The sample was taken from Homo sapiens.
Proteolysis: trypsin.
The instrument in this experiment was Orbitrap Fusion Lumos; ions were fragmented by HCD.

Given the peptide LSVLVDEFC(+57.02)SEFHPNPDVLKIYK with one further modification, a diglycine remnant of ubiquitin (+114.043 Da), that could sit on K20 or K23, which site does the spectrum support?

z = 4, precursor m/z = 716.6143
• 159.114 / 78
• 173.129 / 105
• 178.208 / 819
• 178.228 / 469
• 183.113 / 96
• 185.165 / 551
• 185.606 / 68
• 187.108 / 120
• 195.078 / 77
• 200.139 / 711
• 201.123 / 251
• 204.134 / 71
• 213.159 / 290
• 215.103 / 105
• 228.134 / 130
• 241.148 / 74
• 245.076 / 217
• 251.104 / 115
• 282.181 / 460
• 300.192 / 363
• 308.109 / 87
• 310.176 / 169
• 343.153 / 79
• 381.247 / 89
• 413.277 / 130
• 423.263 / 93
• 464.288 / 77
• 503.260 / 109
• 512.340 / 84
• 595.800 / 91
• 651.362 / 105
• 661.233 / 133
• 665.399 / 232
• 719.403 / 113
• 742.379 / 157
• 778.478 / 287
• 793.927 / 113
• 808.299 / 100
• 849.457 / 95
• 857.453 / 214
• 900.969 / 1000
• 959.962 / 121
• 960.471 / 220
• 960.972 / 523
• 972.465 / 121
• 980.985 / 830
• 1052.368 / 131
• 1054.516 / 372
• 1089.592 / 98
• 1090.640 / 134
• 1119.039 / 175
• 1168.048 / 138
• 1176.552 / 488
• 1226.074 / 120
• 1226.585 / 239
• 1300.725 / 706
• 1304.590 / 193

The site is K20: LSVLVDEFC(+57.02)SEFHPNPDVLK(+114.04)IYK. It is K20, and not K23, that fits y2 at 310.176 and y3 at 423.263.

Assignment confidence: confident, 98%
Interpreted peaks:
159.114  internal-SV-CO
173.129  a2
183.113  b2-H2O
185.165  internal-VL-CO
187.108  internal-SV
201.123  b2
213.159  internal-VL
215.103  internal-VD
245.076  internal-DE
282.181  b3-H2O
300.192  b3
308.109  internal-FC(+57.02)
310.176  y2
413.277  b4
423.263  y3
512.340  b5
665.399  y4
719.403  y11²⁺
778.478  y5
857.453  y13²⁺
900.969  y14²⁺
972.465  y15-NH3²⁺
980.985  y15²⁺
1054.516  y16²⁺
1119.039  y17²⁺
1168.048  y18-NH3²⁺
1176.552  y18²⁺
1300.725  y10